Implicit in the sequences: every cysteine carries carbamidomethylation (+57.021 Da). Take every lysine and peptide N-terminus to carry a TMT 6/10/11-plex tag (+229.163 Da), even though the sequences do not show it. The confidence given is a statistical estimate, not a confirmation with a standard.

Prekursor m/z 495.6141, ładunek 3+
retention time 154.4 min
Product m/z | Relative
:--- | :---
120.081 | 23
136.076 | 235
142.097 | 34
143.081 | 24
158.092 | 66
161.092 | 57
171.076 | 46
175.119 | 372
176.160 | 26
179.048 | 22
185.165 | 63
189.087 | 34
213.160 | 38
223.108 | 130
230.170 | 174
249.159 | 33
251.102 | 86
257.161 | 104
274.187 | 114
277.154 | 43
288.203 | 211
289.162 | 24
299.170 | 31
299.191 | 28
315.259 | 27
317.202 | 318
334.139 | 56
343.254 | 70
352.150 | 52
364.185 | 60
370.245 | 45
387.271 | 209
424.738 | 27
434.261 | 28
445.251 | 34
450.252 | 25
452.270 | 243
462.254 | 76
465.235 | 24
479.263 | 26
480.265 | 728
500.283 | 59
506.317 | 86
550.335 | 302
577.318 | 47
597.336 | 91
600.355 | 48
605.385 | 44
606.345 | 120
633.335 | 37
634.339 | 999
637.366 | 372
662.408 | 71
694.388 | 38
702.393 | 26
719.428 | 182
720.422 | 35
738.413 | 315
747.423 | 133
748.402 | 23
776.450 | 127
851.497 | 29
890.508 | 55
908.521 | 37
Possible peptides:
1. SYPGLTSYLVR, high, 99%
Mods: only the fixed ones
Chemical formula: C66[13C]4H110N15[15N]O19
Bonds covered: 10 of 10
Protein match: Neutrophil gelatinase-associated lipocalin (LCN2, P80188)
Taxon: Homo sapiens
Annotation: {"136.076": "immonium Y", "158.092": "y1-NH3", "161.092": "int TS-CO", "171.076": "int TS-H2O", "175.119": "y1", "185.165": "int LV-CO", "189.087": "int TS", "213.160": "int LV", "223.108": "int SY-CO", "230.170": "tag ion", "249.159": "int YL-CO", "251.102": "int SY", "257.161": "y2-NH3", "274.187": "y2", "277.154": "int YL", "317.202": "b1", "334.139": "int TSY-H2O", "352.150": "int TSY", "364.185": "int SYL", "370.245": "y3-NH3", "387.271": "y3", "452.270": "a2", "462.254": "b2-H2O", "465.235": "int LTSY", "480.265": "b2", "550.335": "y4", "577.318": "b3", "606.345": "a4", "634.339": "b4", "637.366": "y5", "719.428": "a5", "738.413": "y6", "747.423": "b5", "851.497": "y7", "890.508": "y8-H2O", "908.521": "y8"}

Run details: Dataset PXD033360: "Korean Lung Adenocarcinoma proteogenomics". The material is from Homo sapiens. The sample: material: lung tissue; clinical group: never-smoker lung adenocarcinoma without EGFR or ALK alteration; extract: tryptic peptides, high-pH reversed-phase fraction, global proteome; fraction: 12. The proteins underwent trypsin digestion. Spectra from Q Exactive, fragmentation method HCD.